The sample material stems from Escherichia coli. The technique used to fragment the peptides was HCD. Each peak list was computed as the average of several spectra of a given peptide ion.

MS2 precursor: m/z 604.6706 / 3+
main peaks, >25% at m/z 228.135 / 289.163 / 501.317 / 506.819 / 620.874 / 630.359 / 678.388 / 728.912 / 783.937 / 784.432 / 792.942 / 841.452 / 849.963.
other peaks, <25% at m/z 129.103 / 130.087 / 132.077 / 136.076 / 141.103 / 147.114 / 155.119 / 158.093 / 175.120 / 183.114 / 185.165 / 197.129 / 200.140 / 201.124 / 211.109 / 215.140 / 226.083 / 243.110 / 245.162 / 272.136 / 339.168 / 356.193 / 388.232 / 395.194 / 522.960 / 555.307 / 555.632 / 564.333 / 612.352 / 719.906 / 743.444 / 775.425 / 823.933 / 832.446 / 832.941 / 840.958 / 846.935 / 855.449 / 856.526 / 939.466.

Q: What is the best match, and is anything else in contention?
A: INQTDIDRLIELVGGR
Confidence: 99%

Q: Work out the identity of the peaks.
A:
m/z 158.093: y1-NH3
m/z 175.120: y1
m/z 200.140: a2
m/z 211.109: b2-NH3
m/z 228.135: b2
m/z 243.110: int NQ
m/z 272.136: y3-NH3
m/z 289.163: y3
m/z 339.168: b3-NH3
m/z 356.193: b3
m/z 388.232: y4
m/z 501.317: y5
m/z 506.819: y9++
m/z 564.333: y10++
m/z 612.352: y6-H2O
m/z 620.874: y11++
m/z 630.359: y6
m/z 678.388: y12++
m/z 719.906: y13-H2O++
m/z 728.912: y13++
m/z 743.444: y7
m/z 783.937: y14-H2O++
m/z 784.432: y14-NH3++
m/z 792.942: y14++
m/z 840.958: y15-H2O++
m/z 841.452: y15-NH3++
m/z 849.963: y15++
m/z 856.526: y8